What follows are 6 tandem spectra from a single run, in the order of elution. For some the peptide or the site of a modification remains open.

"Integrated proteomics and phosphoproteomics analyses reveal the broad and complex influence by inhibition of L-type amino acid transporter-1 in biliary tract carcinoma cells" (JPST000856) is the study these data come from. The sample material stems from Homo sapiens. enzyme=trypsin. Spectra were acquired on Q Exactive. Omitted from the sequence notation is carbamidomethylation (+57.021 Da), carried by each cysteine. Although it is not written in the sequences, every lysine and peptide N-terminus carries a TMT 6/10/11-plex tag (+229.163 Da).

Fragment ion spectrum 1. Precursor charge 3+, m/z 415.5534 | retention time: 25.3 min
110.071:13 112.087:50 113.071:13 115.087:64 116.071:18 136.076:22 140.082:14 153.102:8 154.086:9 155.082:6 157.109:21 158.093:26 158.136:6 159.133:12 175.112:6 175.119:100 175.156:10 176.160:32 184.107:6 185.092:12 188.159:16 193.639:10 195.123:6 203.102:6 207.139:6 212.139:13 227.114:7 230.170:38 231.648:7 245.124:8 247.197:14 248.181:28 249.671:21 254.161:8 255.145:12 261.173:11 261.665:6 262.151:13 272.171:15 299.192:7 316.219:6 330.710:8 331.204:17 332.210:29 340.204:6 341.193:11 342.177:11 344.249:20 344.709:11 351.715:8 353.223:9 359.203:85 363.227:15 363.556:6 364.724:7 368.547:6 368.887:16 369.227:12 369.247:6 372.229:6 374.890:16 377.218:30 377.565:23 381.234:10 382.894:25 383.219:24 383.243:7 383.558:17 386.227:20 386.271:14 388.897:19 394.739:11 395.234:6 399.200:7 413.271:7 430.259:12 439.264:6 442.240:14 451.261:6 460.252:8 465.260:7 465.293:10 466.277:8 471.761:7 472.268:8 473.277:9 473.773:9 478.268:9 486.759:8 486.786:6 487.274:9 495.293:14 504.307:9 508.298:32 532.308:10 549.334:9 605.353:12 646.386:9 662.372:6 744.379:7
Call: RYRT(ph)PSR
Confidence: 99%
PTMs: phosphorylation on T4
Matched peaks: 175.119 is y1, 262.151 is y2, 359.203 is y3, 386.271 is b1, 193.639 is b1++, 549.334 is b2, 353.223 is b3++, 157.109 is y1-H2O, 158.093 is y1-NH3, 245.124 is y2-NH3, 341.193 is y3-H2O, 342.177 is y3-NH3, 442.240 is y4-H3PO4, 532.308 is b2-NH3, 344.709 is b3-NH3++, 394.739 is b4-H3PO4++, 486.786 is b6-H3PO4++, 382.894 is precursor-H3PO4+++, 112.087 is imm(R-NH3), 136.076 is imm(Y), 230.170 is whole tag

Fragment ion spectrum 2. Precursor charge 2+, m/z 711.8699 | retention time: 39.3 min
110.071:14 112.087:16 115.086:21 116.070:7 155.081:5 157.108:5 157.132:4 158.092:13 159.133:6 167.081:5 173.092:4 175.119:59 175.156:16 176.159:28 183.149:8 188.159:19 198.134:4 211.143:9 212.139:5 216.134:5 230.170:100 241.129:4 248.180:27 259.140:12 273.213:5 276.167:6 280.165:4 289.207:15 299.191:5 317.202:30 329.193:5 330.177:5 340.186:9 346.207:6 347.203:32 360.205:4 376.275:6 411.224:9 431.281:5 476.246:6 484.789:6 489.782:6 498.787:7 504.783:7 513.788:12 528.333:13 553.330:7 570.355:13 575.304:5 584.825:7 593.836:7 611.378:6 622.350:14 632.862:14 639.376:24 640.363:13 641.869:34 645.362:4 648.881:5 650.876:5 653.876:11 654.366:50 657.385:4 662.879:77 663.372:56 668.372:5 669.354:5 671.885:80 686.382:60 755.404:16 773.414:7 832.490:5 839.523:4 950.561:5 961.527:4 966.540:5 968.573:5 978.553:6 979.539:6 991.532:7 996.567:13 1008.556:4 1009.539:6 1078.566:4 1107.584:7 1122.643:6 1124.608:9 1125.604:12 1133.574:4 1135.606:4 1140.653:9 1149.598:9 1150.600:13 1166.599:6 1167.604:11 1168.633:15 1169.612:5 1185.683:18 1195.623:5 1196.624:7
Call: SPRS(ph)PLEATR
Confidence: 99%
PTMs: phosphorylation on S4
Matched peaks: 175.119 is y1, 276.167 is y2, 347.203 is y3, 476.246 is y4, 686.382 is y6, 317.202 is b1, 570.355 is b3, 157.108 is y1-H2O, 158.092 is y1-NH3, 259.140 is y2-NH3, 329.193 is y3-H2O, 330.177 is y3-NH3, 668.372 is y6-H2O, 669.354 is y6-NH3, 755.404 is y7-H3PO4, 1008.556 is y9-H3PO4, 504.783 is y9-H3PO4++, 553.330 is b3-NH3, 639.376 is b4-H3PO4, 978.553 is b7-H3PO4, 489.782 is b7-H3PO4++, 289.207 is a1, 662.879 is precursor-H3PO4++, 340.186 is int. PLE, 411.224 is int. PLEA, 112.087 is imm(R-NH3), 230.170 is whole tag

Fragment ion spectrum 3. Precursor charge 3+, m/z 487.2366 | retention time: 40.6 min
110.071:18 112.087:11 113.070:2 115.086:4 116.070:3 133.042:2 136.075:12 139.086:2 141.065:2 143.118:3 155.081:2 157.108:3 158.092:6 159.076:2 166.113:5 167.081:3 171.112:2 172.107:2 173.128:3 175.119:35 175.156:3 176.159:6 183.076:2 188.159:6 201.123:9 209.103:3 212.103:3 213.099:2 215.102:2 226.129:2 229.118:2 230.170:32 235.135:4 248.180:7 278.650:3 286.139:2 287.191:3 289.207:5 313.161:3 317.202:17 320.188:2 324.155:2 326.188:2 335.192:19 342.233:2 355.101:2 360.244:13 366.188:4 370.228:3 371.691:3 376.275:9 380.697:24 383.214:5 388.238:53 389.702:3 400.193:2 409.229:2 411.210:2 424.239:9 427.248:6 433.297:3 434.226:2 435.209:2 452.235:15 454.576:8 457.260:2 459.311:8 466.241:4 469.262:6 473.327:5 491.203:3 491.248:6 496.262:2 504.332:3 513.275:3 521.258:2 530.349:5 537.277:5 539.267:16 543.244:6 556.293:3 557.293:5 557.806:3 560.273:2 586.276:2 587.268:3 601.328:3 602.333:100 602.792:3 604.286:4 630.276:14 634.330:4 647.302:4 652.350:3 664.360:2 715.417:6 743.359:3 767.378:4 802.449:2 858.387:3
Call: SAVDLSCS(ph)RR
Confidence: 90%
Close rivals: SAVDLS(ph)CSRR (5%)
The site of the modification is ambiguous.
PTMs: phosphorylation on S8
Matched peaks for the first candidate: 175.119 is y1, 166.113 is y2++, 317.202 is b1, 388.238 is b2, 602.333 is b4, 715.417 is b5, 802.449 is b6, 157.108 is y1-H2O, 158.092 is y1-NH3, 560.273 is y4-H3PO4, 647.302 is y5-H3PO4, 324.155 is y5-H3PO4++, 380.697 is y6-H3PO4++, 370.228 is b2-H2O, 289.207 is a1, 360.244 is a2, 459.311 is a3, 454.576 is precursor-H3PO4+++, 143.118 is int. AV-CO, 171.112 is int. AV, 173.128 is int. LS-CO, 201.123 is int. LS, 215.102 is int. VD, 229.118 is int. DL, 286.139 is int. AVD, 112.087 is imm(R-NH3), 133.042 is imm(C(cam)), 230.170 is whole tag

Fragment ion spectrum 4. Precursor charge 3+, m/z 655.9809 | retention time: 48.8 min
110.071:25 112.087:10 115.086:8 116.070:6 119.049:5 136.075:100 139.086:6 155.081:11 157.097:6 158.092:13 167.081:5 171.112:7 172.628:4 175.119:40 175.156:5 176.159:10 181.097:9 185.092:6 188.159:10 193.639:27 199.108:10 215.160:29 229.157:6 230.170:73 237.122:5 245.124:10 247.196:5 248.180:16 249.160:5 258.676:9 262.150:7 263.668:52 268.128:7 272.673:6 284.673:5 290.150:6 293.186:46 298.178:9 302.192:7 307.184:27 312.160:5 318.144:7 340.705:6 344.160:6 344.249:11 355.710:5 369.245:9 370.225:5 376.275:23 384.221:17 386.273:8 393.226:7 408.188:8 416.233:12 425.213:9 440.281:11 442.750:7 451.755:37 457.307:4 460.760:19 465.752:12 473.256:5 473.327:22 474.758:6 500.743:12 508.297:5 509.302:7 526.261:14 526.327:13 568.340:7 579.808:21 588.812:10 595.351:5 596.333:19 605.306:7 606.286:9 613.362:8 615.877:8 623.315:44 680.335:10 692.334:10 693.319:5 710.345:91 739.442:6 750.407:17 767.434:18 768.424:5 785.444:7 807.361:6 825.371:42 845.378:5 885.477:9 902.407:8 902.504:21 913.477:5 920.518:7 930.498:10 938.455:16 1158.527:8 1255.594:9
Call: RASS(ph)PGYIDSPTYSR
Confidence: 70%
Close rivals: RAS(ph)SPGYIDSPTYSR (25%)
The site of the modification is ambiguous.
Matched peaks for the first candidate: 175.119 is y1, 262.150 is y2, 425.213 is y3, 526.261 is y4, 623.315 is y5, 312.160 is y5++, 710.345 is y6, 825.371 is y7, 938.455 is y8, 1255.594 is y11, 386.273 is b1, 193.639 is b1++, 457.307 is b2, 229.157 is b2++, 272.673 is b3++, 158.092 is y1-NH3, 245.124 is y2-NH3, 408.188 is y3-NH3, 605.306 is y5-H2O, 606.286 is y5-NH3, 692.334 is y6-H2O, 807.361 is y7-H2O, 440.281 is b2-NH3, 526.327 is b3-H2O, 263.668 is b3-H2O++, 613.362 is b4-H3PO4, 307.184 is b4-H3PO4++, 355.710 is b5-H3PO4++, 767.434 is b6-H3PO4, 384.221 is b6-H3PO4++, 930.498 is b7-H3PO4, 465.752 is b7-H3PO4++, 579.808 is b9-H3PO4++, 155.081 is int. PG, 157.097 is int. SP-CO, 167.081 is int. SP-H2O, 171.112 is int. PT-CO, 181.097 is int. PT-H2O, 185.092 is int. SP, 199.108 is int. PT, 318.144 is int. PGY, 112.087 is imm(R-NH3), 136.075 is imm(Y), 230.170 is whole tag

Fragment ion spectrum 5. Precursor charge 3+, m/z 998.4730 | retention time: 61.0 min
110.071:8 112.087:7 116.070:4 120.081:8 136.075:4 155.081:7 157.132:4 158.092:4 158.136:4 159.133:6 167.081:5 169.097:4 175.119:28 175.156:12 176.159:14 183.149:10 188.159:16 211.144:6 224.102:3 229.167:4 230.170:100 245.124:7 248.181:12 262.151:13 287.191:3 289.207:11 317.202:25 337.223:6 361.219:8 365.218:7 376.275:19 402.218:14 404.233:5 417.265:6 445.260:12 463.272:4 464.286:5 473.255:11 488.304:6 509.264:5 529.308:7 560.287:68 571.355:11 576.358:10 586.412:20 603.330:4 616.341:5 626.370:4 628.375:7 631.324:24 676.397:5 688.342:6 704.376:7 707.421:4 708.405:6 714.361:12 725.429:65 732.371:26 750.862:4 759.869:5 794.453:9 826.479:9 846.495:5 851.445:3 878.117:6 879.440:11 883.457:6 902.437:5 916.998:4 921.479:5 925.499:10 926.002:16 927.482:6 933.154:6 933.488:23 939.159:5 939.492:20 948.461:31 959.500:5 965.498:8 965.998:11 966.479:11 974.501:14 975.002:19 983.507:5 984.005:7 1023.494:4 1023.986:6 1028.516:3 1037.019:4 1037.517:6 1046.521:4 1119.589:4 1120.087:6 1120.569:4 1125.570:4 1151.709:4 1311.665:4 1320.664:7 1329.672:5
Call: SQDATFS(ph)PGSEQAEKS(ph)PGPIVSR
Confidence: 95%
PTMs: phosphorylation on S7 and phosphorylation on S16
Matched peaks: 175.119 is y1, 262.151 is y2, 361.219 is y3, 571.355 is y5, 628.375 is y6, 725.429 is y7, 317.202 is b1, 445.260 is b2, 560.287 is b3, 631.324 is b4, 732.371 is b5, 879.440 is b6, 158.092 is y1-NH3, 245.124 is y2-NH3, 707.421 is y7-H2O, 708.405 is y7-NH3, 794.453 is y8-H3PO4, 1151.709 is y9-H3PO4, 576.358 is y9-H3PO4++, 616.341 is y9-H2O++, 676.397 is y11-H3PO4++, 925.499 is y16-H3PO4++, 714.361 is b5-H2O, 948.461 is b7-H3PO4, 289.207 is a1, 417.265 is a2, 603.330 is a4, 704.376 is a5, 851.445 is a6, 155.081 is int. PG, 183.149 is int. PI-CO, 211.144 is int. PI, 365.218 is int. PGPI, 464.286 is int. PGPIV, 112.087 is imm(R-NH3), 120.081 is imm(F), 230.170 is whole tag, 926.002 is y16-H3PO4++ isotope

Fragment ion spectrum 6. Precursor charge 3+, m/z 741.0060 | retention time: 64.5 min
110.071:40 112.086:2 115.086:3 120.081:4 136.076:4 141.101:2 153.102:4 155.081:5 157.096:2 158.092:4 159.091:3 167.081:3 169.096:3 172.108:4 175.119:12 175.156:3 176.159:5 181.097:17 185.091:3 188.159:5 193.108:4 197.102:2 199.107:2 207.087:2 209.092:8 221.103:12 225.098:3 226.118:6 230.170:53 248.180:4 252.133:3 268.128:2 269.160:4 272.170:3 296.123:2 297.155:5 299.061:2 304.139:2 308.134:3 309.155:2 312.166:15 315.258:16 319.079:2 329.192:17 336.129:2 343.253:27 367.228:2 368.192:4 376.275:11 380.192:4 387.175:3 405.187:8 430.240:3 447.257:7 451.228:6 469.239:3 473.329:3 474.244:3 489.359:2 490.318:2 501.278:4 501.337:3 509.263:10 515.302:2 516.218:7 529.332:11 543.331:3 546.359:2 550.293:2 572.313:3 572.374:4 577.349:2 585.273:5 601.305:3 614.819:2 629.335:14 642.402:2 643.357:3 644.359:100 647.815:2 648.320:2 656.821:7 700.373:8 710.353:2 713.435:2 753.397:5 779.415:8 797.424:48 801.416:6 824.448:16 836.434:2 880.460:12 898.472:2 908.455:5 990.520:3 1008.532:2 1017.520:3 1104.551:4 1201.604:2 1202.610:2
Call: IWDPT(ph)PSHT(ph)PAGAATPGR
Confidence: 99%
PTMs: phosphorylation on T5 and phosphorylation on T9
Matched peaks: 175.119 is y1, 329.192 is y3, 430.240 is y4, 501.278 is y5, 572.313 is y6, 629.335 is y7, 700.373 is y8, 797.424 is y9, 343.253 is b1, 529.332 is b2, 644.359 is b3, 158.092 is y1-NH3, 312.166 is y3-NH3, 779.415 is y9-H2O, 880.460 is y10-H3PO4, 1017.520 is y11-H3PO4, 509.263 is y11-H3PO4++, 1104.551 is y12-H3PO4, 1201.604 is y13-H3PO4, 601.305 is y13-H3PO4++, 824.448 is b5-H3PO4, 1008.532 is b7-H3PO4, 315.258 is a1, 501.337 is a2, 141.101 is int. PA-CO, 155.081 is int. PG, 157.096 is int. PS-CO, 167.081 is int. PS-H2O, 169.096 is int. PA, 181.097 is int. TP-H2O, 185.091 is int. PS, 197.102 is int. SH-CO, 199.107 is int. TP, 207.087 is int. SH-H2O, 225.098 is int. SH, 226.118 is int. PAG, 297.155 is int. PAGA, 319.079 is int. HT(ph), 368.192 is int. PAGAA, 469.239 is int. PAGAAT, 110.071 is imm(H), 112.086 is imm(R-NH3), 159.091 is imm(W), 230.170 is whole tag, 1202.610 is y13-H3PO4 isotope